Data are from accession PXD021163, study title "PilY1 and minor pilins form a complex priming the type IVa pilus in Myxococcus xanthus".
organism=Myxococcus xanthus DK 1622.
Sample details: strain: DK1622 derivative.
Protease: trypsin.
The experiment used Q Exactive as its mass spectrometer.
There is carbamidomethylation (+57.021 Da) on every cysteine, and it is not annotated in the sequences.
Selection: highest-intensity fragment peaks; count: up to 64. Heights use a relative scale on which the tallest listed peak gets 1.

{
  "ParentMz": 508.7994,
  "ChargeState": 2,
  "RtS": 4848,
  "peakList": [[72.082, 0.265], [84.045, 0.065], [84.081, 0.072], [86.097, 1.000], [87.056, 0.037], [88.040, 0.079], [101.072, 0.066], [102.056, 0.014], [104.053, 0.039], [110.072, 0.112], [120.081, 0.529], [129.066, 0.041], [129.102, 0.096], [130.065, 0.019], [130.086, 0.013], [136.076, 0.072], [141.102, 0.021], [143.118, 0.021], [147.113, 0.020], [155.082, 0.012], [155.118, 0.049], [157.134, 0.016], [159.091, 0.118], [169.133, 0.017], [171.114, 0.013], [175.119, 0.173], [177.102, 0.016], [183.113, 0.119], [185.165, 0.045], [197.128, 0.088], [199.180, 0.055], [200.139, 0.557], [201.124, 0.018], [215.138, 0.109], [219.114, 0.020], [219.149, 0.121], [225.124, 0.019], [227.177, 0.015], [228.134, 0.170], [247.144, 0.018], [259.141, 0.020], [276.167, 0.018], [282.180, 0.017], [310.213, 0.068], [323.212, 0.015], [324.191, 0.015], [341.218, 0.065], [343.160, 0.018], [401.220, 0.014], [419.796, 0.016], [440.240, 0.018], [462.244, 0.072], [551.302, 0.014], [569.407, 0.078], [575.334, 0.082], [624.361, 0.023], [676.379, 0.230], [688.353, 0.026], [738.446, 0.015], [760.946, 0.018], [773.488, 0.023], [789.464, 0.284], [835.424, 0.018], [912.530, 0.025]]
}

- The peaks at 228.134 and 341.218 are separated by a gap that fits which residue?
  The separation is 113.084, consistent with leucine or isoleucine (L/I) at residue mass 113.084.

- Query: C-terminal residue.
  R, arginine.

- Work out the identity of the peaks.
  175.119 y1 +R
276.167 y2 +T
462.244 y3 +W
575.334 y4 +L
676.379 y5 +T
789.464 y6 +L
228.134 b2 +NL
341.218 b3 +L
259.141 y2-NH3
324.191 b3-NH3
87.056 a1
200.139 a2
197.128 int LT-H2O
199.180 int LL-CO
215.138 int LT
227.177 int LL
401.220 int TLW
86.097 imm. L/I
159.091 imm. W

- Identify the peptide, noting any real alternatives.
    NLLTLWTR, 99%

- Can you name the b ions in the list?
  b2 and b3.

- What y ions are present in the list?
  y1, y2, y3, y4, y5 and y6.

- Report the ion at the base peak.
  The signal at m/z 86.097 is annotated imm. L/I: the immonium ion of leucine or isoleucine.